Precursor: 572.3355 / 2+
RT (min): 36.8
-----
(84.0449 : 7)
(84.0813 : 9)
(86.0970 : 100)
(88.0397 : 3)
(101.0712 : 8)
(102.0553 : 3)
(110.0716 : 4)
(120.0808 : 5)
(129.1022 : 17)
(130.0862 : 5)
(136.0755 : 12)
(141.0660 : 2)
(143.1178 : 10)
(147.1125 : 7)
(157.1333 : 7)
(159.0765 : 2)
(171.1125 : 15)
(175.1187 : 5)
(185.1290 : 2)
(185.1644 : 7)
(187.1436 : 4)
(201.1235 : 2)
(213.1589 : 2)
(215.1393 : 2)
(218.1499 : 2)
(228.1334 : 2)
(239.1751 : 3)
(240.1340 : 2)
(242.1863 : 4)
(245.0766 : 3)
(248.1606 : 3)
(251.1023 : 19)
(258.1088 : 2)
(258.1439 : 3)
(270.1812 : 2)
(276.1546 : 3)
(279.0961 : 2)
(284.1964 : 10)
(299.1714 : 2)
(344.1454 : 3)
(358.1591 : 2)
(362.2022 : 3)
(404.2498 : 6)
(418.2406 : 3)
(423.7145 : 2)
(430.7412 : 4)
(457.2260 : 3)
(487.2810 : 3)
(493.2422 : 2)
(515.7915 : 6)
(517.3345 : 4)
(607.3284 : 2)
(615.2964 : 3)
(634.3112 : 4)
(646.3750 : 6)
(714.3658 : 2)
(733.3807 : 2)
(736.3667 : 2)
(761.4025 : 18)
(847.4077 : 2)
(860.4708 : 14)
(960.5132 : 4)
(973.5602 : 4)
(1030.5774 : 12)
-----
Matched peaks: 86.10 -> imm(L/I) | 761.40 -> y6+ | 129.10 -> y1-H2O+ | 171.11 -> b2+ | 860.47 -> y7+ | 1030.58 -> y9+ | 284.20 -> b3+ | 143.12 -> a2+ | 84.08 -> imm(K-NH3) | 147.11 -> y1+ | 185.16 -> int LV-CO | 84.04 -> imm(E-H2O) | 515.79 -> y9++ | 646.38 -> y5+ | 404.25 -> y3+ | 130.09 -> y1-NH3+ | 517.33 -> y4+ | 242.19 -> int LK | 430.74 -> y7++ | 973.56 -> y8+ | 344.15 -> int VDE | 245.08 -> int DE | 258.14 -> y2-H2O+ | 487.28 -> y8++ | 276.15 -> y2+ | 88.04 -> imm(D) | 102.06 -> imm(E) | 457.23 -> int LVDE | 358.16 -> int DEL | 213.16 -> int LV | 270.18 -> int GLV
Proposed peptide: IGLVDELKEK
Probability correct: 0.99
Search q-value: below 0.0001 | Species: Phaeodactylum tricornutum | Measured neutral mass: 1142.656 Da
Probable co-eluting peptide: AIGGLVTDGSVR, charge 2, m/z 572.82; its peaks: 175.12 -> y1+ | 185.13 -> b2+ | 299.17 -> b4+ | 418.24 -> y4+ | 634.31 -> y6+ | 733.38 -> y7+ | 960.51 -> y10+

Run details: The sample was sourced from Phaeodactylum tricornutum. For digestion, trypsin was used. Acquisition instrument: Q Exactive Plus.